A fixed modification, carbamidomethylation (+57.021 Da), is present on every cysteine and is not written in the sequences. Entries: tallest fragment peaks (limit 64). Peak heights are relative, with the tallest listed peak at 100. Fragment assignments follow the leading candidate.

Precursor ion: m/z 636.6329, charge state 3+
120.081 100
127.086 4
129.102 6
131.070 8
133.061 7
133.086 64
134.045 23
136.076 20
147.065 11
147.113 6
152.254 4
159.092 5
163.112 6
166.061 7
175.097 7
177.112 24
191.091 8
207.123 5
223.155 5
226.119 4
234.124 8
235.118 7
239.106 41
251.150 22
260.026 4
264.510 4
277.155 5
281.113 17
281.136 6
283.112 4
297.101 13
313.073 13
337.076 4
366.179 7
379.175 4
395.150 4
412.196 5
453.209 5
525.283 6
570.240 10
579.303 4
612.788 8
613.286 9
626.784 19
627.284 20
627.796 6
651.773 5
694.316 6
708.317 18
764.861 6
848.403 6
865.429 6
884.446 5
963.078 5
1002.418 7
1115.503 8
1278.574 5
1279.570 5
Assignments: immonium F at 120.081 | y1 at 134.045 | immonium Y at 136.076 | a2 at 223.155 | b2 at 251.150 | y2 at 281.113 | b3 at 366.179 | b4 at 453.209 | b11^2+ at 626.784 | b11^2+ isotope at 627.284 | b12^2+ at 708.317 | b13^2+ at 764.861 | b10 at 1115.503
Top hit: LHDSISEEGFHYLVFD - very high
Modified residues: none; Chemical formula: C88H122N20O28; Monoisotopic mass: 1906.8737 Da; Intensity explained: 41%; Bonds covered: 9 of 15; Precursor neutral mass: 1906.877 Da

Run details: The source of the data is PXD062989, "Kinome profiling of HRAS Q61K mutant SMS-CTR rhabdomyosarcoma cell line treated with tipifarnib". Derived from Homo sapiens. Study of adaptive kinome responses to the farnesyltransferase inhibitor tipifarnib in an HRAS Q61K mutant fusion-negative rhabdomyosarcoma cell line. Cells were exposed to 100 nM tipifarnib for 24 or 48 hours, and active kinases were captured by multiplexed kinase inhibitor beads for LC-MS profiling. Sample details: strain: SMS-CTR; material: rhabdomyosarcoma cell line; genotype: HRAS Q61K mutant; extract: multiplexed kinase inhibitor bead enrichment. The digest was prepared with trypsin. Precursors were fragmented using HCD; instrument: Q Exactive HF.